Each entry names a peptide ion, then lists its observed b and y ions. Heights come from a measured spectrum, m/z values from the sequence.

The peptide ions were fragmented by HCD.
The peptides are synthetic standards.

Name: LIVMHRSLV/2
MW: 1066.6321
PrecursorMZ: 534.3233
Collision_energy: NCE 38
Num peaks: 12
118.086 19 y1
227.175 43 b2
306.185 8 y5²⁺
326.244 8 b3
371.705 8 y6²⁺
421.239 7 y7²⁺
474.303 13 y4
594.343 5 b5
611.362 46 y5
742.403 78 y6
841.471 100 y7
954.555 8 y8

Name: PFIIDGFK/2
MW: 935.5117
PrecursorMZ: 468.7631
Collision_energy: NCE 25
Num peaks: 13
147.113 8 y1
245.128 66 b2
294.181 2 y2
351.203 22 y3
358.213 25 b3
420.237 2 y7²⁺
466.230 39 y4
471.297 4 b4
579.314 44 y5
586.324 6 b5
692.398 100 y6
790.413 2 b7
839.466 68 y7

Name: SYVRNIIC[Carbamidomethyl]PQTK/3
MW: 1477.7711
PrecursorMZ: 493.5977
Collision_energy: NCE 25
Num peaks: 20
147.113 3 y1
237.140 4 y4²⁺
248.160 3 y2
251.103 12 b2
310.661 2 b5²⁺
317.155 7 y5²⁺
367.203 19 b6²⁺
373.697 3 y6²⁺
376.219 3 y3
423.745 3 b7²⁺
473.272 48 y4
565.311 12 y9²⁺
614.845 100 y10²⁺
620.315 17 b5
633.302 77 y5
696.377 10 y11²⁺
733.399 53 b6
746.387 20 y6
846.483 18 b7
1006.514 2 b8

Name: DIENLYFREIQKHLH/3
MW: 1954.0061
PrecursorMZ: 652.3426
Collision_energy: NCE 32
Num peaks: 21
136.078 2 immonium Y
156.077 75 y1
229.118 39 b2
269.161 30 y2
358.161 12 b3
388.232 1 y6²⁺
406.220 20 y3
472.204 9 b4
530.804 6 y8²⁺
534.315 8 y4
585.288 6 b5
604.338 16 y9²⁺
662.373 6 y5
685.870 46 y10²⁺
742.412 26 y11²⁺
775.457 2 y6
799.434 55 y12²⁺
863.955 100 y13²⁺
900.476 3 b14²⁺
904.500 2 y7
1180.563 2 b9

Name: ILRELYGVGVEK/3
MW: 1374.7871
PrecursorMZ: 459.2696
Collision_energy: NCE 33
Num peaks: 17
147.113 47 y1
227.175 4 b2
276.155 56 y2
375.224 12 y3
383.277 11 b3
432.245 99 y4
512.319 63 b4
531.314 27 y5
575.317 18 y10²⁺
588.335 100 y6
625.403 89 b5
631.859 60 y11²⁺
751.398 25 y7
788.466 13 b6
845.488 71 b7
944.556 4 b8
1001.578 6 b9

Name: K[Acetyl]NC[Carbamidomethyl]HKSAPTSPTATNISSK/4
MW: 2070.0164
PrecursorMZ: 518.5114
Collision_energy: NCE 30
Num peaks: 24
147.113 36 y1
234.145 51 y2
285.156 29 b2
321.177 27 y3
325.179 5 y6²⁺
355.674 13 b5²⁺
434.261 18 y4
434.708 18 b7²⁺
459.748 47 y9²⁺
483.235 3 b8²⁺
503.264 4 y10²⁺
533.759 19 b9²⁺
548.304 26 y5
577.275 100 b10²⁺
582.245 4 b4
625.801 4 b11²⁺
649.352 51 y6
676.325 12 b12²⁺
711.843 10 b13²⁺
720.389 49 y7
819.389 4 b15²⁺
821.436 26 y8
868.409 14 b7
918.489 5 y9

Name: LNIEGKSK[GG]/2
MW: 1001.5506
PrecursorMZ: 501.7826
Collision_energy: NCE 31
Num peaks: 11
228.134 100 b2
261.156 11 y1
341.218 7 b3
348.188 23 y2
388.219 5 y6²⁺
445.241 8 y7²⁺
476.283 15 y3
533.304 59 y4
662.347 82 y5
775.431 75 y6
889.474 23 y7

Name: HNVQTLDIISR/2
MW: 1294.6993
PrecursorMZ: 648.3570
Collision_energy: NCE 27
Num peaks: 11
252.109 100 b2
351.178 33 b3
479.236 11 b4
488.319 33 y4
603.346 11 y5
716.430 11 y6
808.395 22 b7
817.478 33 y7
945.536 56 y8
1044.605 89 y9
1158.648 67 y10